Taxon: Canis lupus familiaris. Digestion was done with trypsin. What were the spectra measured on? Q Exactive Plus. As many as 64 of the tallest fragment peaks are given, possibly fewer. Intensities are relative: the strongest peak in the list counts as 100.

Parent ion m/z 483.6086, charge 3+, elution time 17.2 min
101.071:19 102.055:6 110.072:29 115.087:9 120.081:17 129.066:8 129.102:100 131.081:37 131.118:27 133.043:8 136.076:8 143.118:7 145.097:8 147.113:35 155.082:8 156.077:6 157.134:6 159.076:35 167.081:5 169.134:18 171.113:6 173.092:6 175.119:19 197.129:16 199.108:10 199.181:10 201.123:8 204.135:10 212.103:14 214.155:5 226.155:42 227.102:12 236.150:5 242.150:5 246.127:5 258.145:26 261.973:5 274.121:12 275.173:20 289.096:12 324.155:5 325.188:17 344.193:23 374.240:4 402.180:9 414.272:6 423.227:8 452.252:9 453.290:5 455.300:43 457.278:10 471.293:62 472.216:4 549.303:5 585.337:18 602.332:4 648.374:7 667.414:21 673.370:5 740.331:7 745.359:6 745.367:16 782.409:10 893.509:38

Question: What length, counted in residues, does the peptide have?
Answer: A total of 14 residues.

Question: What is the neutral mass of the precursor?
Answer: The value is 1447.804 Da, the product of (m/z − 1.00728) and 3.

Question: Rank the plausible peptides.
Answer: ASATPKPEPVPVQK (0.99)

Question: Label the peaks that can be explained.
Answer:
101.071: imm(Q)
102.055: imm(E)
129.102: y1-H2O
131.081: a2
147.113: y1
159.076: b2
212.103: b3-H2O
236.150: y4^2
258.145: y2-NH3
275.173: y2
324.155: internal PEP
325.188: internal PVQ
374.240: y3
423.227: internal PEPV
452.252: internal PKPE
471.293: y4
549.303: internal PKPEP
648.374: internal PKPEPV
667.414: y6
782.409: b8
893.509: y8

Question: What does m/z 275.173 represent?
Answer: Ion: y2. m/z: 275.173. Corresponds to the last 2 residues (QK), charge 1+.

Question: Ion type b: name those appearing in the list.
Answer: b2 and b8.